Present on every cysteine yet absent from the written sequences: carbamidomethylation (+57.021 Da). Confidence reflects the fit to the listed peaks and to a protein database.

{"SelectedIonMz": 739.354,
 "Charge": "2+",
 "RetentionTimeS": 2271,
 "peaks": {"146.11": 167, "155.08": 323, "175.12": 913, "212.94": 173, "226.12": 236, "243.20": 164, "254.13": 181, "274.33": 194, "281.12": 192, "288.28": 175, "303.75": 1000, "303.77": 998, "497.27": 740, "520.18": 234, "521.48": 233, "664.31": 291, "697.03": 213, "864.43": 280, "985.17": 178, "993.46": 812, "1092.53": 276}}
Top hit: GPSGSVESLEVTCR
Est. probability: 90%
Modified residues: only the fixed ones; Theoretical neutral mass: 1476.6879 Da; Cleavages seen: 6 of 13; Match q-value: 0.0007; Source protein: Glutamine--tRNA ligase (QARS1, F6WN90); Organism: Equus caballus; Residues the ladder does not order: G1-P2, S3-S5, S8-L9, E10-C13
Peak identities:
| m/z | ion |
|---|---|
| 155.08 | b2 |
| 175.12 | y1 |
| 281.12 | b4-H2O |
| 664.31 | y5 |
| 864.43 | y7 |
| 993.46 | y8 |
| 1092.53 | y9 |

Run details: The analysed material came from Equus caballus. Conditions of this sample: material: dental pulp of cheek tooth; extract: guanidine hydrochloride extract. Protease: trypsin. Spectrometer: Q Exactive HF.